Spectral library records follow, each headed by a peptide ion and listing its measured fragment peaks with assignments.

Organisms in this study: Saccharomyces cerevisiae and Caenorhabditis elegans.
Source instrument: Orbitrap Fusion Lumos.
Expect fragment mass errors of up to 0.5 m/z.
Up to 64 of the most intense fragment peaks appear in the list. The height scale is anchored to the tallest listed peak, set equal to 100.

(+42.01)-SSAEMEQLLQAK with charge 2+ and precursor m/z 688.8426
129.13 31 y(1)-H2O
130.04 40 b(1)
131.10 24
136.06 74
146.97 51 y(1)
157.20 24
159.04 46
173.13 34
175.11 50
180.99 40
183.13 28
185.05 44
187.08 25
199.10 57 b(2)-H2O
200.20 40
201.11 60
215.16 30
217.19 29 b(2)
218.12 46 y(2)
219.10 27
224.11 29
227.09 27
228.24 35
235.08 27
242.07 38
243.03 27
244.17 29
252.05 31
258.11 37
259.11 25
261.00 39
270.11 80 b(3)-H2O
271.11 25
288.13 83 b(3)
296.21 27
298.14 29
316.07 36
328.15 44 y(3)-H2O
329.24 57
346.10 42 y(3)
355.14 29
371.13 29
373.30 24
381.06 29
389.16 28 a(4)
390.11 25
391.35 29
399.21 38 b(4)-H2O
411.41 27
417.25 100 b(4)
418.13 26 b(4) isotope
429.19 30
441.21 27 y(4)-H2O
459.15 62 y(4)
466.18 30
476.09 27
500.21 24
519.13 25
548.17 25 b(5)
572.23 29 y(5)
632.40 26
700.55 26 y(6)
829.46 31 y(7)
960.51 29 y(8)
Estimated confidence: 99%